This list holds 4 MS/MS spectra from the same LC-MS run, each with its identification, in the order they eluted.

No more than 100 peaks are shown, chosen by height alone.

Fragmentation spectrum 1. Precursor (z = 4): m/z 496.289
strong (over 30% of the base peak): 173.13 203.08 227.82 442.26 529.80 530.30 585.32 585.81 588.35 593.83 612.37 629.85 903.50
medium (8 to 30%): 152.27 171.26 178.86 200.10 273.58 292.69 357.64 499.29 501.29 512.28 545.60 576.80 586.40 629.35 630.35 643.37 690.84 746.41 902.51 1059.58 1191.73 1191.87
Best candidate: AVKEALIAQGVNSDRIAVK (fairly high, 90%)
Calculated mass: 1981.1320 Da | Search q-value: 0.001
Identified fragments:
y5+: 586.40
y8+: 902.51
y9++: 501.29
y10++: 529.80
y11++: 593.83
y12++: 629.35
b5+: 499.29
b6+: 612.37
y11-NH3++: 585.32
int KEAL: 442.26
y10++ 13C: 530.30
y12++ 13C: 629.85
y12++ 13C2: 630.35

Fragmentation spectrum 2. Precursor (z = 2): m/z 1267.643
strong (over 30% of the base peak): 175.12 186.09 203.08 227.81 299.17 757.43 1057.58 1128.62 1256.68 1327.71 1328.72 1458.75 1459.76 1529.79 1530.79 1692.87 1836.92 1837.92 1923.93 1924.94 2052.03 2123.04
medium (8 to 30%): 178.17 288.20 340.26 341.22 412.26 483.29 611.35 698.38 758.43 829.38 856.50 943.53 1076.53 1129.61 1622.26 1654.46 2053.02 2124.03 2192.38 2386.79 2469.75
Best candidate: ANILAQSGSYAMAQANSVQQNVLR (high, 99%)
Calculated mass: 2533.2707 Da | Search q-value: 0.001
Identified fragments:
y1+: 175.12
y2+: 288.20
y6+: 757.43
y7+: 856.50
y8+: 943.53
y9+: 1057.58
y10+: 1128.62
y11+: 1256.68
y12+: 1327.71
y13+: 1458.75
y14+: 1529.79
y15+: 1692.87
y17+: 1836.92
y18+: 1923.93
y20+: 2123.04
b2+: 186.09
b3+: 299.17
b4+: 412.26
b5+: 483.29
b6+: 611.35
b7+: 698.38
b11+: 1076.53
int NIL: 341.22
y6+ 13C: 758.43
y10+ 13C: 1129.61
y12+ 13C: 1328.72
y13+ 13C: 1459.76
y14+ 13C: 1530.79
y17+ 13C: 1837.92
y18+ 13C: 1924.94
y20+ 13C: 2124.03

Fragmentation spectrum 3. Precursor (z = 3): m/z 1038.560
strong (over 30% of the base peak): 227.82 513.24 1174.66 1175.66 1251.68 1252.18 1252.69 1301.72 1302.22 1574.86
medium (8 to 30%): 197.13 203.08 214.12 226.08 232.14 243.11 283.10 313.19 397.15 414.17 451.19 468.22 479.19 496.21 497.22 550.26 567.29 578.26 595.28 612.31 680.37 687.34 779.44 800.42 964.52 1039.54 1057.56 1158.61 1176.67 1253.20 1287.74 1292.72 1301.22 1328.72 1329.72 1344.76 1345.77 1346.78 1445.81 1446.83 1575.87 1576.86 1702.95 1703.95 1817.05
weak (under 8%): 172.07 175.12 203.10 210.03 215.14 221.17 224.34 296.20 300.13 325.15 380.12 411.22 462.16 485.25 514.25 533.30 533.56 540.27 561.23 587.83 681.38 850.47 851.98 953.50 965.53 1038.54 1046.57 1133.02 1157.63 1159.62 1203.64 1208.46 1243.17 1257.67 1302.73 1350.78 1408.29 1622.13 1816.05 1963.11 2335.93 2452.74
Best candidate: GNQNVVPVVDEFLKETGLPLNAVFSTLGR (high, 99%)
Calculated mass: 3112.6557 Da | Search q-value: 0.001
Identified fragments:
y1+: 175.12
y2+: 232.14
y5+: 533.30
y6+: 680.37
y7+: 779.44
y8+: 850.47
y9+: 964.52
y11+: 1174.66
y11++: 587.83
y12+: 1287.74
y13+: 1344.76
y14+: 1445.81
y15+: 1574.86
y16+: 1702.95
y16++: 851.98
y18+: 1963.11
y19++: 1046.57
y23++: 1251.68
y24++: 1301.22
b2+: 172.07
b3+: 300.13
b4+: 414.17
b5+: 513.24
b6+: 612.31
y11-NH3+: 1157.63
y23-NH3++: 1243.17
y24-NH3++: 1292.72
b3-NH3+: 283.10
b4-NH3+: 397.15
b5-NH3+: 496.21
b6-NH3+: 595.28
a5+: 485.25
int VP: 197.13
int NV: 214.12
int TL: 215.14
int NQ: 243.11
int VVP: 296.20
int NVV: 313.19
int PVVD: 411.22
int PVVDE: 540.27
int PVVDEF: 687.34
b5-NH3+ 13C: 497.22
b5+ 13C: 514.25
y6+ 13C: 681.38
y9+ 13C: 965.53
y11+ 13C: 1175.66
y11+ 13C2: 1176.67
y23++ 13C: 1252.18
y23++ 13C2: 1252.69
y23++ 13C3: 1253.20
y24++ 13C: 1301.72
y24++ 13C2: 1302.22
y24++ 13C3: 1302.73
y13+ 13C: 1345.77
y13+ 13C2: 1346.78
y15+ 13C: 1575.87
y15+ 13C2: 1576.86
y16+ 13C: 1703.95

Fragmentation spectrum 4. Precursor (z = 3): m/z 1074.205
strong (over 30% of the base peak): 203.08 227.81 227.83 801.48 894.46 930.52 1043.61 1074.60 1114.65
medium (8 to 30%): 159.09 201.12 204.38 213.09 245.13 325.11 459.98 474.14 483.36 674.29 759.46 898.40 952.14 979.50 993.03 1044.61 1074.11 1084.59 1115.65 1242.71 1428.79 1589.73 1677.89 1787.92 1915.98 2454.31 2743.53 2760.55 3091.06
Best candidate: NLGVDTDNLYISQPDFGEQALEIVETIAR (fairly high, 90%)
Calculated mass: 3219.5936 Da | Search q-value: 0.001
Identified fragments:
y7+: 801.48
y8+: 930.52
y9+: 1043.61
y10+: 1114.65
y11+: 1242.71
y13+: 1428.79
y16+: 1787.92
y16++: 894.46
y17+: 1915.98
y26+++: 979.50
y9+ 13C: 1044.61
y10+ 13C: 1115.65

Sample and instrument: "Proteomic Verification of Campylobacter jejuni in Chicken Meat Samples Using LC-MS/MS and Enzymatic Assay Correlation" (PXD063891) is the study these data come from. The sample material stems from Campylobacter jejuni. Bacterial colonies isolated from retail chicken meat, screened with a chromogenic hippuricase assay for Campylobacter jejuni, were analysed by shotgun proteomics to verify species identity. Isolates with both positive and negative enzymatic results were included. Recorded for this sample: material: bacterial colonies isolated from retail chicken meat; medium: selective agar, microaerobic, 37 °C; extract: whole-cell lysate, in-gel trypsin digest. Proteolysis: trypsin. What were the spectra measured on? Orbitrap Exploris 240.